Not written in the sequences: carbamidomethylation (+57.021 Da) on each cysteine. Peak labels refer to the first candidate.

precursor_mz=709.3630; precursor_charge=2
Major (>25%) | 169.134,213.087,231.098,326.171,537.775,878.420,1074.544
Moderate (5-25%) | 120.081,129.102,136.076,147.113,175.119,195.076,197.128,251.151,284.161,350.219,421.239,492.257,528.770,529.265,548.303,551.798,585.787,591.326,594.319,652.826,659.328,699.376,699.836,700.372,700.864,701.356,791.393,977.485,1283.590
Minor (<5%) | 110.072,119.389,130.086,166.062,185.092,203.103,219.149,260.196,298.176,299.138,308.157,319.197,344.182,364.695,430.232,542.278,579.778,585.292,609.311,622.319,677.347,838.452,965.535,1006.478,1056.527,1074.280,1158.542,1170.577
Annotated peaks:
y1 +K	147.113
y3 +TA	319.197
y5 +TQ	548.303
y6 +E	677.347
y7 +N	791.393
y8 +S	878.420
y9 +V	977.485
y10 +P	1074.544
y10²⁺	537.775
y11²⁺ +I	594.319
b2 +ET	231.098
b3 +I	344.182
y1-H2O	129.102
y1-NH3	130.086
y4-NH3	430.232
y10-H2O	1056.527
y10-H2O²⁺	528.770
y10-NH3²⁺	529.265
b2-H2O	213.087
b3-H2O	326.171
a2	203.103
internal-PV-CO	169.134
internal-PV	197.128
internal-PVS	284.161
Plausible peptides:
  ETIPVSNETQTAK - 99%
PTMs: none
Formula: C59H100N16O24
Calculated mass: 1416.7096 Da
Precursor mass error: +1.3 ppm
Bond coverage: 9 of 12
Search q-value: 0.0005
From protein: F-actin-capping protein subunit alpha (PSYICH_LOCUS2930, A0A9P0CCM1)
Residues: 240-252
Protein's organism: Psylliodes chrysocephalus
Neutral mass: 1416.711 Da
Order not fixed by the main ion series: E1-T2, T9-Q10, T11-A12

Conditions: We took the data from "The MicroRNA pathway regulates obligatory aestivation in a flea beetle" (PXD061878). The sample was obtained from Psylliodes chrysocephalus. The sample: material: whole body, adult females (pool of 4). The peptides come from proteins digested with trypsin. Mass spectrometer: Q Exactive. Fragmentation method: HCD.